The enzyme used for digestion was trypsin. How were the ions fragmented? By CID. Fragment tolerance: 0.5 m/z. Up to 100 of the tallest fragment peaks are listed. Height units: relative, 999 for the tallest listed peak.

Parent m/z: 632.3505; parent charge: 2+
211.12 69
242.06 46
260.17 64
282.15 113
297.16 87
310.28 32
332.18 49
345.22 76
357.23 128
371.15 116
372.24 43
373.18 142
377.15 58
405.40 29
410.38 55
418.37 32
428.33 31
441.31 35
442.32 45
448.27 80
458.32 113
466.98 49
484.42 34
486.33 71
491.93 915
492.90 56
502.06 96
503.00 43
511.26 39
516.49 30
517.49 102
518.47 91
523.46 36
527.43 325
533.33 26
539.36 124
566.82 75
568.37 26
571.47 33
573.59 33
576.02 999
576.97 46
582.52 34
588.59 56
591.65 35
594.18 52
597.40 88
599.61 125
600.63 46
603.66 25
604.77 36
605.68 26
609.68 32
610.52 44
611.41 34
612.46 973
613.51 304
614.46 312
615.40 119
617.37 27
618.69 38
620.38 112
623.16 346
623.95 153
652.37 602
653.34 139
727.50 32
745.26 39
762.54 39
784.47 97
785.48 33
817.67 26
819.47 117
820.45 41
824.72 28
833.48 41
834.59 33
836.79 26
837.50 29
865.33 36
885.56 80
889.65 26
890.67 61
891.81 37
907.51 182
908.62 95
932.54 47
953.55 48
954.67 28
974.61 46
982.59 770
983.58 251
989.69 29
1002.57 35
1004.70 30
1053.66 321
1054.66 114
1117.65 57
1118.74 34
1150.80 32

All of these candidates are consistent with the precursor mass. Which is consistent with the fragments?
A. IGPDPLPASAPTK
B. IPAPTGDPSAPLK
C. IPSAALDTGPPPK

It's B: IPAPTGDPSAPLK.

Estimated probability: 99%
Peak identities:
ion	m/z
y12++	576.02
y6	612.46
y10++	491.93
y10	982.59
b7	652.37
parent-H2O++	623.16
y11++	527.43
y11	1053.66
y6 isotope	613.51
y10 isotope	983.58
b10	907.51
b7 isotope	653.34
y3	357.23
y11 isotope	1054.66
b3	282.15
y8	784.47
b10 isotope	908.62
y9	885.56
b2	211.12
y2	260.17
b12	1117.65
b12 isotope	1118.74
y8 isotope	785.48
y7	727.50
y4	428.33
b11	1004.70